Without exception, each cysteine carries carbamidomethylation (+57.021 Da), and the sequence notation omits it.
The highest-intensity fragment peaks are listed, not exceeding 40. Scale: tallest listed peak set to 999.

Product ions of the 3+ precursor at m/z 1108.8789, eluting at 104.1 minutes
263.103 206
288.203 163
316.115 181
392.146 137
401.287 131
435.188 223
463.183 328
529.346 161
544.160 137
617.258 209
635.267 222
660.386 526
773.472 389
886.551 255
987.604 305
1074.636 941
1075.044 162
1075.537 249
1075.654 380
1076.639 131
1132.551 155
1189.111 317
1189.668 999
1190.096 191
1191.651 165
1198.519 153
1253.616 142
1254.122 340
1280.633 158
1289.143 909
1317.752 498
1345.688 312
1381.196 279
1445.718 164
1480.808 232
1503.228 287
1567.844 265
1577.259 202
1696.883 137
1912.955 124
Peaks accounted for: y(2) +LR = 288.203; y(3) +L = 401.287; y(4) +Q = 529.346; y(5) +M = 660.386; y(6) +I = 773.472; y(7) +L = 886.551; y(8) +T = 987.604; y(9) +S = 1074.636; y(10) +D = 1189.668; y(11) +K = 1317.752; y(12) +Y = 1480.808; y(13) +S = 1567.844; y(14) +E = 1696.883; y(16) +SE = 1912.955; y(19)(2+) +D[Cation:Na]TL = 1132.551; y(20)(2+) +L = 1189.111; y(21)(2+) +E = 1253.616; y(22)(2+) +A = 1289.143; y(23)(2+) +I = 1345.688; y(24)(2+) +A = 1381.196; y(25)(2+) +E = 1445.718; y(26)(2+) +D = 1503.228; b(4) = 435.188; b(6) +EA = 635.267; b(11) = 1198.519; y(22)-17(2+) = 1280.633; b(6)-18 = 617.258; internal-FD = 263.103; internal-DEA = 316.115; internal-FDE = 392.146; internal-AFDE = 463.183; y(21)(2+) iso1 = 1254.122
Assignment: TAFDEAIAELDTLSEESYKDSTLIMQLLR with a sodium ion in place of a proton (+21.982 Da); the site is not settled - 0.90
From protein: 14-3-3 protein zeta/delta (YWHAZ, P63104); Neutral mass: 3323.615 Da

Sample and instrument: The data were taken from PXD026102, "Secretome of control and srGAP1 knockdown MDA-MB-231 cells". Sample species: Homo sapiens. Sample details: strain: MDA-MB-231; material: conditioned medium (secretome); health: breast cancer; time: 48 h conditioning. Proteins were digested with trypsin. Instrument for these spectra: Q Exactive HF.